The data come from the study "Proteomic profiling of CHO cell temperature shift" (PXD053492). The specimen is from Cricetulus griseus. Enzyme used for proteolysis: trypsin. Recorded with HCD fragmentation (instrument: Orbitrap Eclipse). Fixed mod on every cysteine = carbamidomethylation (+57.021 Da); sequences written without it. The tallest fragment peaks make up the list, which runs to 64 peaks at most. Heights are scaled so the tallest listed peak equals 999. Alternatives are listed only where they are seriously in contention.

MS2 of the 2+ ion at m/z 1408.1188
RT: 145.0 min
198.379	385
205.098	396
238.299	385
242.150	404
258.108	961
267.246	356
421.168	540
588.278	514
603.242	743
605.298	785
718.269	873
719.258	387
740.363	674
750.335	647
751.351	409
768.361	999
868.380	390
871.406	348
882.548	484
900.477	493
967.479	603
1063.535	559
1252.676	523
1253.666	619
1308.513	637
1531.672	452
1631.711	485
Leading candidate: SFIQEYPVVSIEDPFDQDDWEAW
Confidence in the match: low, 60%
Marked peaks:
mz,ion
205.098,y1
588.278,b5-NH3
603.242,int. PFDQD
605.298,b5
718.269,int. PFDQDD
740.363,a6
750.335,b6-H2O
768.361,b6
1063.535,b9
1308.513,y10